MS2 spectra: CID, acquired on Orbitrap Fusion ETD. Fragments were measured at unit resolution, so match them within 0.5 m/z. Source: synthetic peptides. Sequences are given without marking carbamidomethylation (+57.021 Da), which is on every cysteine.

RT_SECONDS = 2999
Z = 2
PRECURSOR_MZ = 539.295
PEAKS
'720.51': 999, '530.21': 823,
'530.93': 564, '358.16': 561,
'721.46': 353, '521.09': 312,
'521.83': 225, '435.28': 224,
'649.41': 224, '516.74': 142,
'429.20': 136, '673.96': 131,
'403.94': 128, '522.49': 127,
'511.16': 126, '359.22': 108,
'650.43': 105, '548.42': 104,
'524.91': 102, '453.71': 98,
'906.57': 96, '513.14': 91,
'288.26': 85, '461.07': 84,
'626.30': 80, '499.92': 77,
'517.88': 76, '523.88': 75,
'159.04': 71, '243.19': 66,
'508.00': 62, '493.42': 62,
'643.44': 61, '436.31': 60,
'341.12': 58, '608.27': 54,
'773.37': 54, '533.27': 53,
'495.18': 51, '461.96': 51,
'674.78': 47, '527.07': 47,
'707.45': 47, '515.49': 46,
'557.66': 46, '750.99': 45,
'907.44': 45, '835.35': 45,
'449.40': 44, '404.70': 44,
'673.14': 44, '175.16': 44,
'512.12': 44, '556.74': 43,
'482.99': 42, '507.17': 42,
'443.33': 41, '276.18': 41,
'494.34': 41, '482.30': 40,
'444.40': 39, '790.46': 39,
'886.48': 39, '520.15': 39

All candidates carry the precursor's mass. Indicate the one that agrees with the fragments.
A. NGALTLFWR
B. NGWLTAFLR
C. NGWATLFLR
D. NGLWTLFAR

Answer C: NGWATLFLR.

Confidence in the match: 99%
Assignments: 159.04: W immonium, 175.16: y1, 288.26: y2, 341.12: b3-NH3, 358.16: b3, 359.22: b3 isotope, 429.20: b4, 435.28: y3, 436.31: y3 isotope, 453.71: y7^2+, 482.30: y8^2+, 513.14: b5-NH3, 548.42: y4, 626.30: b6-NH3, 643.44: b6, 649.41: y5, 650.43: y5 isotope, 720.51: y6, 721.46: y6 isotope, 773.37: b7-NH3, 790.46: b7, 886.48: b8-NH3, 906.57: y7, 907.44: y7 isotope